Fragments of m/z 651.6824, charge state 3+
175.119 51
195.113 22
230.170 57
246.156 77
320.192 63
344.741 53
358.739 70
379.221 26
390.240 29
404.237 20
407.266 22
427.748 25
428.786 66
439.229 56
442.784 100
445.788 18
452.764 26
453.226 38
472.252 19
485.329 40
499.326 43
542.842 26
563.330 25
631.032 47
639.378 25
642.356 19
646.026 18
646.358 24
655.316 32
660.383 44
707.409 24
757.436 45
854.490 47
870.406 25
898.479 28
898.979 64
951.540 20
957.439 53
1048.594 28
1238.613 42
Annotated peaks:
- 175.12: y_1
- 230.17: cleaved tag
- 320.19: b_4-H3PO4++
- 379.22: y_7++
- 404.24: b_6-H3PO4++
- 427.75: y_8++
- 452.76: b_7-H3PO4++
- 453.23: b_6++
- 563.33: y_5
- 639.38: b_4-H3PO4
- 660.38: y_6
- 757.44: y_7
- 854.49: y_8
- 951.54: y_9
- 1048.59: y_10
Top candidate: [TMT6plex]-RSPS[Phospho]PAPPPPPPPPPR - 0.80; or [TMT6plex]-RS[Phospho]PSPAPPPPPPPPPR - 0.20
These differ only in where the modification sits.
Protein's organism: Rattus norvegicus

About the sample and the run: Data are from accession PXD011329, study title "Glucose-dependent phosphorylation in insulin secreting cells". Sample species: Rattus norvegicus. Sample conditions: strain: INS-1E; material: cell lysate; medium: Krebs-Ringer bicarbonate HEPES buffer; extract: TiO2 phosphopeptide-enriched; multiplexed conditions: high glucose 16.7 mM and low glucose 2.5 mM at 5, 30 and 60 min. Digestion of the proteins employed trypsin. Acquisition instrument: LTQ Orbitrap Elite.